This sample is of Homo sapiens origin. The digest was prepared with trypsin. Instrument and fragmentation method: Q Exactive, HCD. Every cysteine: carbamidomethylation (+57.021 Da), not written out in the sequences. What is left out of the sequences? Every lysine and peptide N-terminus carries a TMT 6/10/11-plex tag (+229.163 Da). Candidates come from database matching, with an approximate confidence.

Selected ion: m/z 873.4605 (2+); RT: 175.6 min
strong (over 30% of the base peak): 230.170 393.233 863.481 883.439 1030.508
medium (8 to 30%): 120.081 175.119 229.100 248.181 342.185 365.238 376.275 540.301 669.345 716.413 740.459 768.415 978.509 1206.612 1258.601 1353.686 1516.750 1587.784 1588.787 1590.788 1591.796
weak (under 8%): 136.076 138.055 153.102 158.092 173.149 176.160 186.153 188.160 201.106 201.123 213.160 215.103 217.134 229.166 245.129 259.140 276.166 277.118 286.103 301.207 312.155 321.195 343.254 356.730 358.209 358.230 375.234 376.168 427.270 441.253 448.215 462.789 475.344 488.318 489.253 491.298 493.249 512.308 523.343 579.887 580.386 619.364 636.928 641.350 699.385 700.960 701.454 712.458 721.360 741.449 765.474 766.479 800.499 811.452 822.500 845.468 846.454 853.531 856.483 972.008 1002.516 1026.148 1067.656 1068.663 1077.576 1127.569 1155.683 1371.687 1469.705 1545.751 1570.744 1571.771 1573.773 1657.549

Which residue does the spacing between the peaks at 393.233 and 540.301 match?
The separation is 147.068, consistent with phenylalanine (F) at residue mass 147.068.

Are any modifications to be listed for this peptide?
No, there is none to report.

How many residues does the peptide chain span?
12 residues long.

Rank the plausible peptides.
YFEVDFPMIVTR, almost certain, 99%

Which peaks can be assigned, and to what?
175.12 -> y1 | 276.17 -> y2 | 375.23 -> y3 | 488.32 -> y4 | 619.36 -> y5 | 716.41 -> y6 | 863.48 -> y7 | 978.51 -> y8 | 1077.58 -> y9 | 1206.61 -> y10 | 1353.69 -> y11 | 393.23 -> b1 | 540.30 -> b2 | 669.35 -> b3 | 768.42 -> b4 | 883.44 -> b5 | 1030.51 -> b6 | 1127.57 -> b7 | 1258.60 -> b8 | 1371.69 -> b9 | 158.09 -> y1-NH3 | 259.14 -> y2-NH3 | 358.21 -> y3-NH3 | 699.39 -> y6-NH3 | 845.47 -> y7-H2O | 846.45 -> y7-NH3 | 365.24 -> a1 | 512.31 -> a2 | 641.35 -> a3 | 1002.52 -> a6 | 201.11 -> PM-CO internal | 201.12 -> VT internal | 213.16 -> IV internal | 215.10 -> VD internal | 217.13 -> FP-CO internal | 229.10 -> PM internal | 245.13 -> FP internal | 277.12 -> FE internal | 342.19 -> PMI internal | 376.17 -> FPM internal | 441.25 -> PMIV internal | 489.25 -> FPMI internal | 120.08 -> F immonium | 136.08 -> Y immonium | 230.17 -> cleaved tag